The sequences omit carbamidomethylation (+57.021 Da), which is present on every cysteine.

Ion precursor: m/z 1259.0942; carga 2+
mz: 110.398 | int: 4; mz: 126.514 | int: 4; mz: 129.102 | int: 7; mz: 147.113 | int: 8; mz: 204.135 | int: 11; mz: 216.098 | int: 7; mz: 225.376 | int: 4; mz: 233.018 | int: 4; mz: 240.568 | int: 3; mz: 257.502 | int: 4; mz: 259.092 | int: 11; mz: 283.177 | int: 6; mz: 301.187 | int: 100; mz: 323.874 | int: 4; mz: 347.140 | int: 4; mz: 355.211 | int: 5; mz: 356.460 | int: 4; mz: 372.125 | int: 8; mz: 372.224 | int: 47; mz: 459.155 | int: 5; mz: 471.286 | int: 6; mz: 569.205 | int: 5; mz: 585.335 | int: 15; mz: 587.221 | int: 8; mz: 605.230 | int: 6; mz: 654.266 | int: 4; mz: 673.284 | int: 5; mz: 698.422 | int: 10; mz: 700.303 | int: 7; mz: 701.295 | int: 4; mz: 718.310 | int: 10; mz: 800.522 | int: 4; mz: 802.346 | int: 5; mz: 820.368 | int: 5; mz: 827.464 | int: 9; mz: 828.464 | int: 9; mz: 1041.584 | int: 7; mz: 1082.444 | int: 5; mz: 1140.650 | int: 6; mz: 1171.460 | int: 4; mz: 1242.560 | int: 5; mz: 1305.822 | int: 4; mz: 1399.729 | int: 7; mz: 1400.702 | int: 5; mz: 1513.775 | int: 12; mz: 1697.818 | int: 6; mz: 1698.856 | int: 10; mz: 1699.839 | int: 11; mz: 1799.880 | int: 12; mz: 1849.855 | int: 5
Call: EEMSQLTGQNSGDVN(deam)VEINVAPGK 0.75; alternatively EEMSQLTGQN(deam)SGDVNVEINVAPGK 0.15
Measured neutral mass: 2516.174 Da
Peak identities (first sequence):
mz,ion
129.102,y1-H2O
147.113,y1
204.135,y2
216.098,internal SQ
259.092,b2
283.177,y3-H2O
301.187,y3
347.140,internal MSQ
372.125,b3-H2O
372.224,y4
459.155,b4-H2O
585.335,y6
587.221,b5-H2O
605.230,b5
698.422,y7
700.303,b6-H2O
718.310,b6
827.464,y8
828.464,y8 isotope
1799.880,y18

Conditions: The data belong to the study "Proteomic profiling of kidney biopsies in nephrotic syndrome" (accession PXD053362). Derived from Homo sapiens. Recorded for this sample: material: laser-microdissected kidney biopsy tissue (FFPE); clinical group: idiopathic nephrotic syndrome. Cleavage enzyme: trypsin. Spectra were recorded on Orbitrap Exploris 480 using HCD fragmentation.